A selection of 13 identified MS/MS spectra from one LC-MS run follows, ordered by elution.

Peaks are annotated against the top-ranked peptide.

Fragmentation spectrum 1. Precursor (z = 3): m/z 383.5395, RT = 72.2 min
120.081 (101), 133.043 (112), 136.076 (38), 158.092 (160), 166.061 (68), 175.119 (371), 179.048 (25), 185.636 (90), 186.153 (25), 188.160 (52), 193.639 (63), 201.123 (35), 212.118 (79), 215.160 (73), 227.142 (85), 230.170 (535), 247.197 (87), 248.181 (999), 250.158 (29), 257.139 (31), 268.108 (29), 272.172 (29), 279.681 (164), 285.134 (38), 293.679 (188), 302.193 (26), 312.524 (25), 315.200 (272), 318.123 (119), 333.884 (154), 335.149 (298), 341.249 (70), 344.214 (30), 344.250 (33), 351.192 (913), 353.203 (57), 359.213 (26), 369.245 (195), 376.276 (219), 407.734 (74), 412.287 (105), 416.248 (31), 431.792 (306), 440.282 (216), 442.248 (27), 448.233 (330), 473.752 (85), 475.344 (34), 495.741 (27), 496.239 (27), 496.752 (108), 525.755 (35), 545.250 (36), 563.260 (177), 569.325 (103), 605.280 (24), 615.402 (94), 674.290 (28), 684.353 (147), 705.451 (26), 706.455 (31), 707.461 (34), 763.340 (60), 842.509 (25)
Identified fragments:
mz,ion
133.043,immonium C(cam)
158.092,y1-17
175.119,y1
193.639,b1^2
230.170,cleaved tag
293.679,b3^2
318.123,y2-17
335.149,y2
351.192,b4^2
407.734,b5^2
440.282,b2-17
448.233,y3
545.250,y4-18
563.260,y4
569.325,b3-17
674.290,y5-18
684.353,b4-17
763.340,y6
Rank 1: (+229.16)-RAEDLC(+57.02)R - 0.99
From protein: Leucine zipper protein 1 (LUZP1, Q86V48); Precursor neutral mass: 1147.597 Da; Residues whose order the peaks leave open: A2-E3

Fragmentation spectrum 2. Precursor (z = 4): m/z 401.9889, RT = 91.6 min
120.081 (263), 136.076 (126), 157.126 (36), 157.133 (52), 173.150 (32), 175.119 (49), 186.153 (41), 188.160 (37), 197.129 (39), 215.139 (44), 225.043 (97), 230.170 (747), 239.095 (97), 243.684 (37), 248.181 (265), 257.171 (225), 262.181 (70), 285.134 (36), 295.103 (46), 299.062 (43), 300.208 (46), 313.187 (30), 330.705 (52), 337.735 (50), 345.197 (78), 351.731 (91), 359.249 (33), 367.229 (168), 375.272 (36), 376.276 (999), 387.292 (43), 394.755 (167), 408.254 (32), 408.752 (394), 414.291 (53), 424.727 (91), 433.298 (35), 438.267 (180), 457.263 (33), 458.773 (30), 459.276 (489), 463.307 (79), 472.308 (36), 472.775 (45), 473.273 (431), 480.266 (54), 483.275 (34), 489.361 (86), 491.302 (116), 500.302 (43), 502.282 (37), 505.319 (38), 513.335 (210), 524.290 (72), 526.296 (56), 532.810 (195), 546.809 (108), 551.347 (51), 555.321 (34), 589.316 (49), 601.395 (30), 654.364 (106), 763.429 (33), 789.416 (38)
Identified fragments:
mz,ion
120.081,immonium F
230.170,cleaved tag
257.171,y2^2
330.705,y3^2
345.197,b1
351.731,b2^2
359.249,y1-17
376.276,y1
408.752,b3^2
473.273,b4^2
513.335,y2
546.809,b5^2
Rank 1: (+229.16)-DK(+229.16)NEFHK(+229.16) - 0.99
From protein: Ribosome biogenesis protein WDR12 (WDR12, Q9GZL7); Precursor neutral mass: 1603.926 Da; Residues whose order the peaks leave open: none

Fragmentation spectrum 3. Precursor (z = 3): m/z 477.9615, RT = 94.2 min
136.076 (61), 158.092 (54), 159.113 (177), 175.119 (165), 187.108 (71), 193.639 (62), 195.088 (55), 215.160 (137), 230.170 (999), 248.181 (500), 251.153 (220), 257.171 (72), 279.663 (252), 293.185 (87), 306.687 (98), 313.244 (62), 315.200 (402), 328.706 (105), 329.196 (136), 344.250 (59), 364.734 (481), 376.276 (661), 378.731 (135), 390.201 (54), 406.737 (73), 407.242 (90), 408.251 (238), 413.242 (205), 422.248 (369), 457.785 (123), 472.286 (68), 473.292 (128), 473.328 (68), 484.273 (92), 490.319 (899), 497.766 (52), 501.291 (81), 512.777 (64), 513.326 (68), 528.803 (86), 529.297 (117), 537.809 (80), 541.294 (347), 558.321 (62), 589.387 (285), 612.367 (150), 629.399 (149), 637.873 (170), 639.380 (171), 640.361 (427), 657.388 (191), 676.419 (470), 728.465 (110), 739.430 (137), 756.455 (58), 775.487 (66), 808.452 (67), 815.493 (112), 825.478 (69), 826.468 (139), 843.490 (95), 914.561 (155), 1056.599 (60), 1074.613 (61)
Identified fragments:
mz,ion
159.113,internal VS-28
187.108,internal VS
193.639,b1^2
230.170,cleaved tag
251.153,b2^2
279.663,b3^2
329.196,b4^2
376.276,y1
378.731,b5^2
413.242,b6-18^2
422.248,b6^2
472.286,parent-17^3
473.292,y2-17
484.273,b2-17
490.319,y2
528.803,b8^2
541.294,b3-17
558.321,b3
589.387,y3
639.380,b4-18
640.361,b4-17
657.388,b4
676.419,y4
728.465,a5
739.430,b5-17
756.455,b5
775.487,y5
815.493,a6
825.478,b6-18
826.468,b6-17
843.490,b6
1056.599,b8
Rank 1: (+229.16)-RDGVVSVNK(+229.16) - 0.99
From protein: Nidogen-2 (NID2, Q14112); Precursor neutral mass: 1430.863 Da; Residues whose order the peaks leave open: none

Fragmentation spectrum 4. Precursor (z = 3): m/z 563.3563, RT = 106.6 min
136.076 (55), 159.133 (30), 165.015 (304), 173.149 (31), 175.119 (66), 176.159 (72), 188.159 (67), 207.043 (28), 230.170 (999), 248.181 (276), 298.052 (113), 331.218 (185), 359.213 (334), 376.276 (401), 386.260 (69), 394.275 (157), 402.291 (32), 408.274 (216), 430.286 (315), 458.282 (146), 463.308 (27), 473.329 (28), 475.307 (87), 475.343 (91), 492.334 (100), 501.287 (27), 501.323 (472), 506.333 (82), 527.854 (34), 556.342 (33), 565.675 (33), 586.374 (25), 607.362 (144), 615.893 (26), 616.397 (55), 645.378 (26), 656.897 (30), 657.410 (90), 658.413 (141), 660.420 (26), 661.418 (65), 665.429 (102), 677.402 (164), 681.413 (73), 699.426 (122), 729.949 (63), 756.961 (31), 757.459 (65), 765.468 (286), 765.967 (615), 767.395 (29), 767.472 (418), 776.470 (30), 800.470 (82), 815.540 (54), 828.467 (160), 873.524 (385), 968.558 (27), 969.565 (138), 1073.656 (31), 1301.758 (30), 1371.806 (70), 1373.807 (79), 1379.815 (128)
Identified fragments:
mz,ion
230.170,cleaved tag
331.218,a1
359.213,b1
376.276,y1
408.274,b3^2
430.286,a2
458.282,b2
475.343,y2
506.333,b5^2
607.362,b7^2
615.893,y7^2
656.897,b8^2
665.429,y8^2
677.402,y4
776.470,y5
815.540,b3
873.524,y6
Rank 1: (+229.16)-EVK(+229.16)PVDSVK(+229.16) - 0.99
From protein: Lymphocyte antigen 75 (LY75, O60449); Precursor neutral mass: 1687.047 Da; Residues whose order the peaks leave open: D6-S7

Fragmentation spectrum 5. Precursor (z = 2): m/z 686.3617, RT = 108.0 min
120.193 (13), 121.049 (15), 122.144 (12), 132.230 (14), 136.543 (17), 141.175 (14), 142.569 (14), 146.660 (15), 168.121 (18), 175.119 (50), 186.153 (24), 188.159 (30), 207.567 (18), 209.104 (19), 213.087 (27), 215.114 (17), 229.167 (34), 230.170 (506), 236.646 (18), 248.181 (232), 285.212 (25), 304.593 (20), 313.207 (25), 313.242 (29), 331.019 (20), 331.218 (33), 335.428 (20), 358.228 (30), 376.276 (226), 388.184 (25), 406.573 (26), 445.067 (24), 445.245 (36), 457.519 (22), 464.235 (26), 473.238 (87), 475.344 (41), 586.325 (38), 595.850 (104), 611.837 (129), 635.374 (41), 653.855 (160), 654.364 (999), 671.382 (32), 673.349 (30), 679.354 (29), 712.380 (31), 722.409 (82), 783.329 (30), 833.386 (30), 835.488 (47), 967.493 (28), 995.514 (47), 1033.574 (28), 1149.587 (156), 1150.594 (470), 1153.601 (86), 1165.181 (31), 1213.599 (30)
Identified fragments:
mz,ion
230.170,cleaved tag
376.276,y1
473.238,b2-64
475.344,y2
586.325,b3-64
635.374,y3
654.364,parent-64^2
722.409,y4
833.386,b5-64
835.488,y5
995.514,y6
Rank 1: (+229.16)-M(+15.99)C(+57.02)LSC(+57.02)VK(+229.16) - 0.90
From protein: Interleukin-1 receptor antagonist protein (IL1RN, P18510); Precursor neutral mass: 1370.709 Da; Residues whose order the peaks leave open: none

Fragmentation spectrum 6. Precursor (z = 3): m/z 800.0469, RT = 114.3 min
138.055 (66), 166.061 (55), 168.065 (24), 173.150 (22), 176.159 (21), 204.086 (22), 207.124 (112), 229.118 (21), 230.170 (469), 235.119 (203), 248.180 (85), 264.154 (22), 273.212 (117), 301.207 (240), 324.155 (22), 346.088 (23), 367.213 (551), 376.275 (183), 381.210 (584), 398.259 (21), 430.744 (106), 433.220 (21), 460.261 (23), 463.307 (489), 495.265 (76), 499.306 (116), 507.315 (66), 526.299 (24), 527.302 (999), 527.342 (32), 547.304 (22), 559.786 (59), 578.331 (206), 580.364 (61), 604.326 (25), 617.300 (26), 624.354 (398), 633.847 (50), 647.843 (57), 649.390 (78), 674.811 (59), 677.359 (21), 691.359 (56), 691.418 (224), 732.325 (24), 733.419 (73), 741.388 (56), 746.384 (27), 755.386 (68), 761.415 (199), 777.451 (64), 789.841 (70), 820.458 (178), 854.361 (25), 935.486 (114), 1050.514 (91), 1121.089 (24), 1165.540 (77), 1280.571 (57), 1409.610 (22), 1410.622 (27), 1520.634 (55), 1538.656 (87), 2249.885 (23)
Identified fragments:
mz,ion
207.124,internal PH-28
229.118,internal VE
230.170,cleaved tag
235.119,internal PH
273.212,a1
301.207,b1
324.155,internal PEP
346.088,internal DDD
376.275,y1
381.210,b5^2
398.259,b2
430.744,b6^2
463.307,y2
495.265,b7^2
499.306,a3
527.302,b3
559.786,b8^2
578.331,y3
617.300,b9^2
624.354,b4
674.811,b10^2
691.418,y4
732.325,b11^2
733.419,a5
761.415,b5
789.841,b12^2
820.458,y5
854.361,b13^2
935.486,y6
1050.514,y7
1165.540,y8
1280.571,y9
1409.610,y10
1410.622,y10 isotope
1520.634,y11-18
1538.656,y11
Rank 1: (+229.16)-APEPHVEEDDDDELDSK(+229.16) - 0.99
From protein: Rho GDP-dissociation inhibitor 2 (ARHGDIB, P52566); Precursor neutral mass: 2397.119 Da; Residues whose order the peaks leave open: none

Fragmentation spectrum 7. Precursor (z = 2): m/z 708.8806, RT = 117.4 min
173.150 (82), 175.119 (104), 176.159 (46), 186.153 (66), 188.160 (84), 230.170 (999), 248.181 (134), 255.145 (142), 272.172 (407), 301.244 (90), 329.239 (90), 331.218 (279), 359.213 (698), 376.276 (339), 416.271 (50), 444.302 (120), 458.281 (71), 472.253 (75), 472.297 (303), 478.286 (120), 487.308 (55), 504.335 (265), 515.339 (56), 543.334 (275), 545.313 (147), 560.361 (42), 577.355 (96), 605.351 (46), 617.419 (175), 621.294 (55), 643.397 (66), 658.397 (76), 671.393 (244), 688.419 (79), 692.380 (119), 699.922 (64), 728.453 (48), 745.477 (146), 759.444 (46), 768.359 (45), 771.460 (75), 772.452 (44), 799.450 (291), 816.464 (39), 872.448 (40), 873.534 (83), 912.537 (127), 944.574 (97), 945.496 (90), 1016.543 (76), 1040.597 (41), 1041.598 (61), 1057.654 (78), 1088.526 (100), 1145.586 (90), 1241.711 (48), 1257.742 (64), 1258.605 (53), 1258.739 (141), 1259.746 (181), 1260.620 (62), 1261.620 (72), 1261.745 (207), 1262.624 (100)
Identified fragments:
mz,ion
175.119,y1
230.170,cleaved tag
255.145,y2-17
272.172,y2
301.244,a1
329.239,b1
416.271,b2
472.253,y4
545.313,b3
658.397,b4
759.444,b5
816.464,b6
872.448,y8
1016.543,b8
1088.526,y10
1145.586,b9
Rank 1: (+229.16)-VSELTGEAEPR - 0.99
From protein: Nuclear transcription factor Y subunit gamma (NFYC, Q13952); Precursor neutral mass: 1415.747 Da; Residues whose order the peaks leave open: none
Probable co-eluting peptide: (+229.16)-ELAQQIQK(+229.16), charge 2, m/z 708.43; its peaks: y1 376.276, b2 472.297, y2 504.335, b3 543.334, y3 617.419, b4 671.393, y4 745.477, b5 799.450, y5 873.534, b6 912.537, y6 944.574, b7 1040.597, y7 1057.654

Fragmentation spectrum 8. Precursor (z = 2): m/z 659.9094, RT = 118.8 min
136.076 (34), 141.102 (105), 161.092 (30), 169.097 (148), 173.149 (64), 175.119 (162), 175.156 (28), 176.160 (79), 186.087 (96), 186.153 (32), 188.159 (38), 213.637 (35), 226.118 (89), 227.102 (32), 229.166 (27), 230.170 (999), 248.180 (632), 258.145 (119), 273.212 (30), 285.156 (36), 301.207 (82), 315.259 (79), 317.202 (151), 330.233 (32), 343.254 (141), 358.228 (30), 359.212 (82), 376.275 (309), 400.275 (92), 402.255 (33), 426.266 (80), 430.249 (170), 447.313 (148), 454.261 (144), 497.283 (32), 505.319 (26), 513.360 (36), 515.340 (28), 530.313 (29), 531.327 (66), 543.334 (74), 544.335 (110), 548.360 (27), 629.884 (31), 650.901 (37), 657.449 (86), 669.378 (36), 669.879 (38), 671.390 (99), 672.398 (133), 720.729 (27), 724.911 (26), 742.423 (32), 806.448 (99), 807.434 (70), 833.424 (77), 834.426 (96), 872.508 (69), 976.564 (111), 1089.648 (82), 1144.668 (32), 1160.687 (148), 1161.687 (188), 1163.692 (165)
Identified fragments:
mz,ion
230.170,cleaved tag
315.259,a1
343.254,b1
376.275,y1
400.275,b2
447.313,y2
513.360,b3
548.360,y3
650.901,parent-18^2
872.508,b7
976.564,y8
Rank 1: (+229.16)-LGLGNSTAK(+229.16) - 0.99
From protein: Probable E3 ubiquitin-protein ligase HERC1 (HERC1, Q15751); Precursor neutral mass: 1317.804 Da; Residues whose order the peaks leave open: G4-S6

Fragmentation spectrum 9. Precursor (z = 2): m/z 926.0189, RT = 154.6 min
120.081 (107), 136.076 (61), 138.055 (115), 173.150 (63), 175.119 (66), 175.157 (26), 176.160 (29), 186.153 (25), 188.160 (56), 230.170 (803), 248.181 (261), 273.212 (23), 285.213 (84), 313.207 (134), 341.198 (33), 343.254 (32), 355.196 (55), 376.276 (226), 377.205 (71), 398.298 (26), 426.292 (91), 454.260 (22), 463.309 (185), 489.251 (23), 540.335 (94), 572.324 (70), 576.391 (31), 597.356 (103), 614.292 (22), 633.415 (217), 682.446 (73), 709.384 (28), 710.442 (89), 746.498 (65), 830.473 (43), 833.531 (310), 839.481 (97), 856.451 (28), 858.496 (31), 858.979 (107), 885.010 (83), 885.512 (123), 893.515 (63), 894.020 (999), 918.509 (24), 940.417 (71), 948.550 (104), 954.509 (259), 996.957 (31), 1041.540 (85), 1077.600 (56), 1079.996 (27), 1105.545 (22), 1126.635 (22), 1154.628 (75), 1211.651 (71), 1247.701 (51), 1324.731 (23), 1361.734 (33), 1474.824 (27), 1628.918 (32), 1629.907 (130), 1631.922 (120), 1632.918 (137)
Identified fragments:
mz,ion
230.170,cleaved tag
376.276,y1
377.205,b1
426.292,b2-64
463.309,y2
540.335,b3-64
576.391,y3
597.356,b4-64
633.415,y4
710.442,b5-64
746.498,y5
833.531,y6
839.481,b6-64
894.020,parent-64^2
948.550,y7
954.509,b7-64
1041.540,b8-64
1077.600,y8
1105.545,b8
1154.628,b9-64
1211.651,b10-64
1247.701,y10
1324.731,b11-64
1361.734,y11
1474.824,y12
Rank 1: (+229.16)-M(+15.99)LNGLEDSIGLSK(+229.16) - 0.99
From protein: Leucine-rich PPR motif-containing protein, mitochondrial (LRPPRC, P42704); Precursor neutral mass: 1850.023 Da; Residues whose order the peaks leave open: G4-L5

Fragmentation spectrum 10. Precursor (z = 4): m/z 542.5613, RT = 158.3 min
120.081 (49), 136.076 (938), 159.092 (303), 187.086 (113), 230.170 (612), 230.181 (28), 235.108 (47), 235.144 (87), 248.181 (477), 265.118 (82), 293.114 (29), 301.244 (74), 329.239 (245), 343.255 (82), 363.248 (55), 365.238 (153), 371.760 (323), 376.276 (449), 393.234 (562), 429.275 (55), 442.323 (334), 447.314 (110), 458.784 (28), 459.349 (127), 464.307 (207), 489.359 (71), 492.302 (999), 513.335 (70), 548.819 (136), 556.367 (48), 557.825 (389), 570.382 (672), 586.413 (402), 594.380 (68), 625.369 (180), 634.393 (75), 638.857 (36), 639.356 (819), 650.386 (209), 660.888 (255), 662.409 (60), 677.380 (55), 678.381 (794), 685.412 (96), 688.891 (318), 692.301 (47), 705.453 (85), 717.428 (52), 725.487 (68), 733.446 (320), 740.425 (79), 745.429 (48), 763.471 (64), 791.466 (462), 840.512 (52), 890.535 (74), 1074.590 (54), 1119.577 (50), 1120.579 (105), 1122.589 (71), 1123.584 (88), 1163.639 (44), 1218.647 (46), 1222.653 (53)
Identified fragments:
mz,ion
136.076,immonium Y
159.092,immonium W
230.170,cleaved tag
265.118,internal YE-28
293.114,internal YE
363.248,y4-17^2
365.238,a1
371.760,y4^2
376.276,y1
393.234,b1
429.275,y5^2
464.307,a2
489.359,y2
492.302,b2
548.819,y7-18^2
557.825,y7^2
586.413,y3
639.356,y8^2
650.386,a3
678.381,b3
688.891,y9^2
725.487,y4-17
745.429,y10^2
763.471,a4
791.466,b4
840.512,y5-17
890.535,b5
Rank 1: (+229.16)-YVWLVYEQDRPLK(+229.16) - 0.99
From protein: Phosphatidylethanolamine-binding protein 1 (PEBP1, P30086); Precursor neutral mass: 2166.216 Da; Residues whose order the peaks leave open: E7-Q8

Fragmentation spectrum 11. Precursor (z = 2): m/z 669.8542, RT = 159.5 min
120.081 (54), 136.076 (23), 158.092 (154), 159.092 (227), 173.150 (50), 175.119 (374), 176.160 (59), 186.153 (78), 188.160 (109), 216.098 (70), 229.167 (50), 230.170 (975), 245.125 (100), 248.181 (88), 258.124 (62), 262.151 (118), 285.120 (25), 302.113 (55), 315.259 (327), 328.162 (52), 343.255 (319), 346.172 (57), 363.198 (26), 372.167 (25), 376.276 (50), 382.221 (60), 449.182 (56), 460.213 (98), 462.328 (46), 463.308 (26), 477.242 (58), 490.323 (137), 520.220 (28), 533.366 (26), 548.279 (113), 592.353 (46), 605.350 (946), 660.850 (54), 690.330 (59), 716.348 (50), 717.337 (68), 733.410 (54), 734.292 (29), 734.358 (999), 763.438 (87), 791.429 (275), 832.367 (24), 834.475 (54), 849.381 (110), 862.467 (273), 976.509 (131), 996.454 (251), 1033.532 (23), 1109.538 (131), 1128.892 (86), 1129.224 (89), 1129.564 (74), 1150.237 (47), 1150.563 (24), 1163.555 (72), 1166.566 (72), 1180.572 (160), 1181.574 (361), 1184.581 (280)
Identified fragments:
mz,ion
120.081,immonium F
158.092,y1-17
159.092,immonium W
175.119,y1
216.098,internal NT
230.170,cleaved tag
245.125,y2-17
258.124,internal WA
262.151,y2
302.113,internal DW
315.259,a1
343.255,b1
346.172,y3-17
363.198,y3
372.167,internal WAN
449.182,internal FDW
460.213,y4-17
462.328,a2
477.242,y4
490.323,b2
520.220,internal FDWA
548.279,y5
605.350,b3
660.850,parent-18^2
716.348,y6-18
717.337,y6-17
734.358,y6
763.438,a4
791.429,b4
834.475,a5
849.381,y7
862.467,b5
976.509,b6
996.454,y8
Rank 1: (+229.16)-LFDWANTSR - 0.99
Precursor neutral mass: 1337.694 Da; Residues whose order the peaks leave open: none

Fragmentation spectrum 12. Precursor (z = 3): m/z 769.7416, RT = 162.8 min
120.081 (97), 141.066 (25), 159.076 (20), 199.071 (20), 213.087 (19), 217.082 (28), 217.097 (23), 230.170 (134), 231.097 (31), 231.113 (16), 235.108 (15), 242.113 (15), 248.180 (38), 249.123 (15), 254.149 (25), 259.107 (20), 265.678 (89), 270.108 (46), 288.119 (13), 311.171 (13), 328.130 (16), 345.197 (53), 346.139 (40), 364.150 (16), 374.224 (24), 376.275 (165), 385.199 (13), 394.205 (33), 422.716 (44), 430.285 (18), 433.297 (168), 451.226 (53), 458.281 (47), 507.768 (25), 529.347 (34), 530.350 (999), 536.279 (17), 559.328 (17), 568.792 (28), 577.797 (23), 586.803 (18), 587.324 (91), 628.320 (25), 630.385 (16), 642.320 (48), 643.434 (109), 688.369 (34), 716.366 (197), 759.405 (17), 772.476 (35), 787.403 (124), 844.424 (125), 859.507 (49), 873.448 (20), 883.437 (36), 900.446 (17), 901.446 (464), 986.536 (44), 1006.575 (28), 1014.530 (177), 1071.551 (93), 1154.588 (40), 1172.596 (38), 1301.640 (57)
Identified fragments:
mz,ion
120.081,immonium F
141.066,internal GT-18
159.076,internal GT
199.071,internal SE-18
213.087,internal TE-18
217.082,internal SE
217.097,internal FS-18
230.170,cleaved tag
231.097,internal TE
235.108,internal FS
265.678,y3^2
270.108,internal GTE-18
288.119,internal GTE
345.197,b1
346.139,internal EFS-18
364.150,internal EFS
376.275,y1
430.285,a2
433.297,y2
458.281,b2
530.350,y3
559.328,a3
587.324,b3
643.434,y4
688.369,a4
716.366,b4
759.405,a5
772.476,y5
787.403,b5
844.424,b6
859.507,y6
873.448,a7
883.437,b7-18
901.446,b7
986.536,a8
1006.575,y7
1014.530,b8
1071.551,b9
1154.588,b10-18
1172.596,b10
1301.640,b11
Rank 1: (+229.16)-DLEEAGGLGTEFSELPGK(+229.16) - 0.99
From protein: Nestin (NES, P48681); Precursor neutral mass: 2306.203 Da; Residues whose order the peaks leave open: none

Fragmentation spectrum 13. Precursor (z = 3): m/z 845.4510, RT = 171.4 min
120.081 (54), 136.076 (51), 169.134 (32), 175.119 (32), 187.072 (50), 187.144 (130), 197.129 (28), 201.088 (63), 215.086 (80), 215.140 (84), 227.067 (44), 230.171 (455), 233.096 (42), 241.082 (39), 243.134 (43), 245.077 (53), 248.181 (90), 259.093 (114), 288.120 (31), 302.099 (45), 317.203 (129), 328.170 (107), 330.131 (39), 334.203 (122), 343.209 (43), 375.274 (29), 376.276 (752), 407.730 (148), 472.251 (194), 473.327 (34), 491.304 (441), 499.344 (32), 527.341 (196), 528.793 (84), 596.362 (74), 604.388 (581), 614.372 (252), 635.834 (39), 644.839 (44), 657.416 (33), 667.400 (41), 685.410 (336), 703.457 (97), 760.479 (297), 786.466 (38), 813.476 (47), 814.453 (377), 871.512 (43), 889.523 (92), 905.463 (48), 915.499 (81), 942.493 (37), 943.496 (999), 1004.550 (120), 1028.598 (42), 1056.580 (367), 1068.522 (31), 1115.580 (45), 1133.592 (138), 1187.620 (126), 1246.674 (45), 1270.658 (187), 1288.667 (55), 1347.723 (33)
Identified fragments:
mz,ion
187.072,internal EG
187.144,internal TI-28
197.129,internal TI-18
201.088,internal AE
215.086,internal MT-18
215.140,internal TI
227.067,internal ED-18
230.171,cleaved tag
233.096,internal MT
241.082,internal EE-18
243.134,internal EL
245.077,internal ED
259.093,internal EE
288.120,internal SAE
302.099,internal DEG
317.203,b1
330.131,internal AEE
376.276,y1
491.304,y2
499.344,a3
527.341,b3
596.362,b4-18
604.388,y3
614.372,b4
657.416,a5
667.400,b5-18
685.410,b5
703.457,y4
760.479,y5
814.453,b6
871.512,y6-18
889.523,y6
915.499,a7
943.496,b7
1004.550,y7
1056.580,b8
1115.580,y8-18
1133.592,y8
1187.620,b9
1246.674,y9
1270.658,b10-18
1288.667,b10
1347.723,y10
Rank 1: (+229.16)-SPLSAEELMTIEDEGVLDK(+229.16) - 0.99
From protein: Smoothelin (SMTN, P53814); Precursor neutral mass: 2533.331 Da; Residues whose order the peaks leave open: P2-L3

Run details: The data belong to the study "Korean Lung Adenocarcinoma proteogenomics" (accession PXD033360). Organism of origin: Homo sapiens. Digest: trypsin. Spectra were recorded on Q Exactive using HCD fragmentation.